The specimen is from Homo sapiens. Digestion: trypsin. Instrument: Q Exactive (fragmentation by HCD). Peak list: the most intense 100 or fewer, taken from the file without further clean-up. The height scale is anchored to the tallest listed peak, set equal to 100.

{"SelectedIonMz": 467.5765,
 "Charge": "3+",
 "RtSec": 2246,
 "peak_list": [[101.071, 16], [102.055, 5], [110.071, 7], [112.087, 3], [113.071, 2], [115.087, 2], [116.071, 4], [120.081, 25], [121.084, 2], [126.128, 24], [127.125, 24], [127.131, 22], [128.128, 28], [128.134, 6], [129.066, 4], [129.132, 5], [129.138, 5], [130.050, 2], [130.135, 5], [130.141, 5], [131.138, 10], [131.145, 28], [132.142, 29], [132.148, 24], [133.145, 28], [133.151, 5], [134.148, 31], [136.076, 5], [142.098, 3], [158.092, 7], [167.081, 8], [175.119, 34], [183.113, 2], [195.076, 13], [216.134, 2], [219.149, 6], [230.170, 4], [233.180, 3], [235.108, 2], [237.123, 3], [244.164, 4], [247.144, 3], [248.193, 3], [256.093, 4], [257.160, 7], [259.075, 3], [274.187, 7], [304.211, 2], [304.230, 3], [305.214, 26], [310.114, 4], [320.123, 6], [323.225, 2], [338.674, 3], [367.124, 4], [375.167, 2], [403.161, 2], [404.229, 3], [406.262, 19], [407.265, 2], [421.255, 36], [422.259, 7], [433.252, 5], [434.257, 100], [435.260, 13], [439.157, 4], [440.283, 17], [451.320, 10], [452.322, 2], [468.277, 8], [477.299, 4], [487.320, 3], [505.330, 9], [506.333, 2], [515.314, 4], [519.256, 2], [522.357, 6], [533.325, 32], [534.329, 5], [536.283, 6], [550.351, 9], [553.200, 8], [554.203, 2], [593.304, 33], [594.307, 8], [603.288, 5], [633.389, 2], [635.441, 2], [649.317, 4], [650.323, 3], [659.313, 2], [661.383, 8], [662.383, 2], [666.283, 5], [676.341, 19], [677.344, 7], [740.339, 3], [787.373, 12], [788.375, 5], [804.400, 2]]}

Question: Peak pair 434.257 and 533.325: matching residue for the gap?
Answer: They sit 99.068 apart, and that matches valine (V) (residue mass 99.068).

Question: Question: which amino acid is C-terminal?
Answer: It is arginine (R).

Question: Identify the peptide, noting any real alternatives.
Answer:
1. [+304.2071]-EVQM[+15.9949]GDFVR, probability 99%

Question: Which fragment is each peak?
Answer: b1 = 434.257 | y3 = 421.255 | y1 = 175.119 | y5 = 593.304 | b2 = 533.325 | reporter = 134.148 | reporter = 132.142 | reporter = 131.145 | reporter = 128.128 | reporter = 133.145 | tag ion = 305.214 | imm. F = 120.081 | reporter = 127.125 | reporter = 132.148 | reporter = 126.128 | reporter = 127.131 | y6-CH4SO = 676.341 | a1 = 406.262 | imm. Q = 101.071 | b1 iso1 = 435.260 | reporter = 131.138 | a2 = 505.330 | b3 = 661.383 | y5 iso1 = 594.307 | y1-NH3 = 158.092 | y2-NH3 = 257.160 | y2 = 274.187 | y3 iso1 = 422.259 | y6-CH4SO iso1 = 677.344 | GDF internal = 320.123 | y4 = 536.283 | FV-CO internal = 219.149 | reporter = 128.134 | reporter = 133.151 | b2 iso1 = 534.329 | reporter = 130.141 | reporter = 130.135 | reporter = 129.138 | reporter = 129.132 | imm. E = 102.055 | b2-H2O = 515.314 | FV internal = 247.144 | y3-NH3 = 404.229 | y6 = 740.339 | imm. R-NH3 = 112.087 | a1 iso1 = 407.265 | y4-NH3 = 519.256 | imm. F iso1 = 121.084 | y7-CH4SO = 804.400 | b3 iso1 = 662.383 | a3 = 633.389 | VQM[+15.9949] internal = 375.167 | a2 iso1 = 506.333

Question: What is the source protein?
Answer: Peptidyl-prolyl cis-trans isomerase FKBP10 (FKBP10, Q96AY3), residues 58 to 66.

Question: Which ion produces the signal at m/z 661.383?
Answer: m/z 661.383 is b3: the first 3 residues (EVQ), charge 1+.

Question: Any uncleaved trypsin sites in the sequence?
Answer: No missed sites.

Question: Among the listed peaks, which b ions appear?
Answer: b1, b2 and b3.